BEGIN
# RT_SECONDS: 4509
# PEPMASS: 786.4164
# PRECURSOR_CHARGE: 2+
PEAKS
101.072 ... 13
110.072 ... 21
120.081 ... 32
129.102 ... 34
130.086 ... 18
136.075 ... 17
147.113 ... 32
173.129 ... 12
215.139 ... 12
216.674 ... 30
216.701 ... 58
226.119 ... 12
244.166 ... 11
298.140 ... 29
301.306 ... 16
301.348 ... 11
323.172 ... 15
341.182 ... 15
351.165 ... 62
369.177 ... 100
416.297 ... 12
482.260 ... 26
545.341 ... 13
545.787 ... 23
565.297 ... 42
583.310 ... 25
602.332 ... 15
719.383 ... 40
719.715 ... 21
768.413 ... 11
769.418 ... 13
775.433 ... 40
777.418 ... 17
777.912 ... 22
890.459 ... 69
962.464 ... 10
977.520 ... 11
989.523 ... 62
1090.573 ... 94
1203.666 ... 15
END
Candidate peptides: {"(-17.03)-QVSALTVDTEERLK": "very strong, 99%"}
Modifications: cyclisation to pyroglutamate on the N-terminus
Molecular formula: C67H114N18O25
Calculated mass: 1570.8203 Da
Explained intensity: 70%
Bond coverage: 9 of 13
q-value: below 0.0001
Protein match: Eukaryotic translation initiation factor 4 gamma 3 (Eif4g3, Q80XI3)
Position in protein: 771-784
Taxon: Mus musculus
Neutral mass: 1570.818 Da
Marked peaks: 101.072: Q immonium, 129.102: y1-H2O, 130.086: y1-NH3, 147.113: y1, 215.139: LT internal, 298.140: b3, 341.182: a4, 351.165: b4-H2O, 369.177: b4, 416.297: y3, 482.260: b5, 545.341: y4, 545.787: y9²⁺, 565.297: b6-H2O, 583.310: b6, 602.332: y10²⁺, 775.433: y6, 777.418: parent-H2O²⁺, 777.912: parent-NH3²⁺, 890.459: y7, 989.523: y8, 1090.573: y9, 1203.666: y10

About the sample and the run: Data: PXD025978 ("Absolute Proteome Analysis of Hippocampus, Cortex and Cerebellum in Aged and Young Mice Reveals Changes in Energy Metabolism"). The biological material was derived from Mus musculus. Sample conditions: strain: C57BL/10J; extract: SDS lysate, MED FASP LysC and trypsin digest. Proteolysis: trypsin. Setup: Q Exactive HF, HCD.